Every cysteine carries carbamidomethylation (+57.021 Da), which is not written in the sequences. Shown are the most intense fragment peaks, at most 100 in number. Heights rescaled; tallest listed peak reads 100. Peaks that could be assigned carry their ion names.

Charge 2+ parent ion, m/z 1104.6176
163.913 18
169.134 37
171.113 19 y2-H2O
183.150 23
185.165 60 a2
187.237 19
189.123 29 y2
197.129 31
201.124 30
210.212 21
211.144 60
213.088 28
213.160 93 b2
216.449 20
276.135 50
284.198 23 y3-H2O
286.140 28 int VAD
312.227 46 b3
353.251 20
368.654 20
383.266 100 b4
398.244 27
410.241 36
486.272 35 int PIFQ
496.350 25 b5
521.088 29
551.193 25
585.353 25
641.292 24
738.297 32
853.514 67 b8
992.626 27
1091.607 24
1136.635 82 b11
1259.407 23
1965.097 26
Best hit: VIVAINKDPDAPIFQVADIGL
ID confidence: strong
Mods: none | Calculated monoisotopic mass: 2207.2202 Da | Precursor error: +0.2 ppm | Cleavages seen: 7 of 20 | From protein: Probable electron transfer flavoprotein subunit alpha, mitochondrial (F27D4.1, Q93615) | Neutral mass: 2207.221 Da | Order not fixed by the main ion series: V1-I2, N6-D8, P9-A11, P12-I19, G20-L21

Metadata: The sample analysed here came from Caenorhabditis elegans. Conditions of this sample: strain: syp-4::ha(ie29); gfp::cosa-1(meIs8); genotype: HA-tagged SYP-4, GFP-tagged COSA-1; material: meiotic nuclei from germline; time: young adult (48 hours after L1); medium: peptone-enriched nematode growth medium with E. coli OP50; treatment: bait: anti-HA antibody (SYP-4::HA); extract: anti-HA immunoprecipitation, in-gel digestion. The proteins were cleaved with chymotrypsin.